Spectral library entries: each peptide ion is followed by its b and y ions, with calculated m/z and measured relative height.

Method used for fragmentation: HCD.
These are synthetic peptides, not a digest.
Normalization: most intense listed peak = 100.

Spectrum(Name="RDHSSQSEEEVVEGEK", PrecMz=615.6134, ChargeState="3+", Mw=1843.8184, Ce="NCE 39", ions=[(147.113, 48, "y(1)"), (205.101, 48, "b(3) 2+"), (248.617, 39, "b(4) 2+"), (272.135, 55, "b(2)"), (276.155, 15, "y(2)"), (292.133, 20, "b(5) 2+"), (333.177, 100, "y(3)"), (356.162, 39, "b(6) 2+"), (399.678, 27, "b(7) 2+"), (409.194, 87, "b(3)"), (462.219, 86, "y(4)"), (464.199, 21, "b(8) 2+"), (496.226, 37, "b(4)"), (528.721, 29, "b(9) 2+"), (561.288, 79, "y(5)"), (583.258, 55, "b(5)"), (593.242, 23, "b(10) 2+"), (642.776, 3, "b(11) 2+"), (660.356, 39, "y(6)"), (711.317, 31, "b(6)"), (789.399, 25, "y(7)"), (798.349, 12, "b(7)"), (918.441, 23, "y(8)"), (927.391, 15, "b(8)"), (1047.484, 7, "y(9)"), (1056.434, 8, "b(9)"), (1134.516, 10, "y(10)"), (1185.477, 12, "b(10)"), (1284.545, 2, "b(11)")])

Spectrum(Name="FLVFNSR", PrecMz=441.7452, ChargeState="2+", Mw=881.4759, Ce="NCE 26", ions=[(175.119, 2, "y(1)"), (261.160, 33, "b(2)"), (311.669, 3, "y(5) 2+"), (360.228, 2, "b(3)"), (376.194, 7, "y(3)"), (523.262, 44, "y(4)"), (622.331, 100, "y(5)"), (735.415, 12, "y(6)")])

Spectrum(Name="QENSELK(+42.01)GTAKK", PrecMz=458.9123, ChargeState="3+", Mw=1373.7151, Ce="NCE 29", ions=[(147.113, 17, "y(1)"), (252.661, 4, "y(5) 2+"), (258.108, 2, "b(2)"), (275.208, 5, "y(2)"), (337.713, 13, "y(6) 2+"), (346.245, 4, "y(3)"), (394.255, 17, "y(7) 2+"), (447.293, 3, "y(4)"), (458.777, 100, "y(8) 2+"), (502.293, 19, "y(9) 2+"), (504.314, 36, "y(5)"), (559.314, 15, "y(10) 2+"), (588.226, 2, "b(5)"), (623.836, 2, "y(11) 2+"), (674.420, 16, "y(6)"), (787.504, 5, "y(7)"), (916.546, 1, "y(8)")])

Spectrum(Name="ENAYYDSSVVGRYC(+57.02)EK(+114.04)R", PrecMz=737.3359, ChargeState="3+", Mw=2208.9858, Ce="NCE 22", ions=[(244.093, 7, "b(2)"), (315.130, 9, "b(3)"), (478.193, 3, "b(4)"), (541.762, 8, "y(7) 2+"), (591.296, 8, "y(8) 2+"), (640.830, 4, "y(9) 2+"), (684.346, 6, "y(10) 2+"), (727.862, 20, "y(11) 2+"), (785.376, 55, "y(12) 2+"), (866.907, 100, "y(13) 2+"), (948.439, 41, "y(14) 2+"), (983.957, 31, "y(15) 2+"), (1040.979, 1, "y(16) 2+")])

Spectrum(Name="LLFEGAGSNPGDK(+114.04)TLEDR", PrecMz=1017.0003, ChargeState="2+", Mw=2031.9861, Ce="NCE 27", ions=[(175.119, 8, "y(1)"), (227.175, 16, "b(2)"), (290.146, 10, "y(2)"), (374.244, 8, "b(3)"), (419.188, 10, "y(3)"), (503.286, 6, "b(4)"), (532.273, 8, "y(4)"), (560.308, 4, "b(5)"), (572.783, 7, "y(9) 2+"), (629.805, 2, "y(10) 2+"), (631.345, 7, "b(6)"), (633.320, 11, "y(5)"), (688.366, 4, "b(7)"), (701.831, 4, "y(12) 2+"), (737.350, 4, "y(13) 2+"), (765.861, 18, "y(14) 2+"), (775.398, 5, "b(8)"), (830.382, 12, "y(15) 2+"), (872.431, 3, "b(16) 2+"), (875.458, 19, "y(6)"), (889.441, 15, "b(9)"), (903.916, 37, "y(16) 2+"), (960.458, 10, "y(17) 2+"), (990.485, 5, "y(7)"), (1047.506, 8, "y(8)"), (1144.559, 100, "y(9)"), (1158.543, 4, "b(12)"), (1258.602, 23, "y(10)"), (1345.634, 16, "y(11)"), (1400.680, 3, "b(13)"), (1402.656, 41, "y(12)"), (1473.693, 11, "y(13)"), (1501.728, 2, "b(14)"), (1530.714, 26, "y(14)"), (1614.812, 1, "b(15)"), (1659.757, 8, "y(15)"), (1743.855, 2, "b(16)"), (1806.825, 3, "y(16)")])

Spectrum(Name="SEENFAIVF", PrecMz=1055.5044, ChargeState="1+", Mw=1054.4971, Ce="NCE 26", ions=[(460.167, 22, "b(4)"), (607.236, 59, "b(5)"), (678.273, 97, "b(6)"), (791.357, 100, "b(7)"), (890.425, 49, "b(8)")])

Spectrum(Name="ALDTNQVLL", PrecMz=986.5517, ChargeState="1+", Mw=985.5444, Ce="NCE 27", ions=[(185.128, 5, "b(2)"), (245.186, 2, "y(2)"), (300.155, 10, "b(3)"), (401.203, 16, "b(4)"), (472.313, 6, "y(4)"), (515.246, 24, "b(5)"), (643.305, 76, "b(6)"), (687.404, 1, "y(6)"), (742.373, 100, "b(7)"), (855.457, 23, "b(8)")])

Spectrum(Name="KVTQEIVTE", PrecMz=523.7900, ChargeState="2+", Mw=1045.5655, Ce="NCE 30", ions=[(148.060, 47, "y(1)"), (228.171, 3, "b(2)"), (249.108, 100, "y(2)"), (293.663, 2, "b(5) 2+"), (329.218, 3, "b(3)"), (348.177, 6, "y(3)"), (350.205, 5, "b(6) 2+"), (450.263, 11, "b(8) 2+"), (457.277, 4, "b(4)"), (586.320, 22, "b(5)"), (699.404, 41, "b(6)"), (798.472, 56, "b(7)"), (899.520, 10, "b(8)")])